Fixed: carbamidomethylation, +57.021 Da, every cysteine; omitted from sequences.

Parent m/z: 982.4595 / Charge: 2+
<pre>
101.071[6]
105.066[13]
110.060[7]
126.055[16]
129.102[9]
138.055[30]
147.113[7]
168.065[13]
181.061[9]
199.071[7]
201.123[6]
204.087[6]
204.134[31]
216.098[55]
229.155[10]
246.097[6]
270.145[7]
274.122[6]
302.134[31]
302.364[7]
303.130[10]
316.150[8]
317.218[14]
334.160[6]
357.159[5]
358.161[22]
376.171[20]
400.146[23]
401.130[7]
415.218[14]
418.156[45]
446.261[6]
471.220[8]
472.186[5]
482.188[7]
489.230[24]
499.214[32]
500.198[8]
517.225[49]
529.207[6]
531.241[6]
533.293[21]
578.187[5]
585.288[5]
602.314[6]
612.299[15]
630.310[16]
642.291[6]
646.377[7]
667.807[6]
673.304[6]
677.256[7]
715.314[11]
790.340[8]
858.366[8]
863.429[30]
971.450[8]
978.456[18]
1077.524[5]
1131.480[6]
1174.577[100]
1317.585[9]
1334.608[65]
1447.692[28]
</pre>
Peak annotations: y1+ +K 147.113, y2+ +G 204.134, y3+ +I 317.218, y4+ +E 446.261, y5+ +S 533.293, y6+ +I 646.377, y8+ +GC 863.429, y9+ +D 978.456, y10+ +V 1077.524, y11+ +P 1174.577, y12+ +C 1334.608, y12++ 667.807, y13+ +I 1447.692, b2+ +SQ 216.098, b3+ +S 303.130, b4+ +D 418.156, b5+ +V 517.225, b6+ +I 630.310, b7+ +C 790.340, y1-H2O+ 129.102, y12-NH3+ 1317.585, b2-NH3+ 199.071, b4-H2O+ 400.146, b4-NH3+ 401.130, b5-H2O+ 499.214, b5-NH3+ 500.198, b6-H2O+ 612.299, a5+ 489.230, a6+ 602.314, internal IS 201.123, internal IC 274.122, internal SDV 302.134, internal CPV 357.159, internal SDVI 415.218, internal CPVD 472.186, internal PVDGC 529.207, internal PVDGCI 642.291, Q immonium 101.071
Proposed sequence: SQSDVICPVDGCISEIGK (almost certain, 99%)
Mods: only the fixed ones; Molecular formula: C80H134N22O31S2; Monoisotopic mass: 1962.9027 Da; Error: +0.9 ppm; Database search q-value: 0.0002; Species: Legionella pneumophila; Neutral mass: 1962.904 Da; Specificity: one end was not made by the enzyme; Residues the ladder does not order: S1-Q2, G11-C12

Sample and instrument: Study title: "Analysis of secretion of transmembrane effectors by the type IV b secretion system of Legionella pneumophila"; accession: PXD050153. The sample is from Legionella pneumophila. Sucrose gradient membrane fractionation into 12 fractions, optional 8 M urea extraction, SDS-PAGE, in-gel trypsin/chymotrypsin digestion; Easy-nLC 1200 reversed phase 57 or 87 min gradient, Q Exactive HF data-dependent HCD. The protease here was trypsin. Ions fragmented via HCD.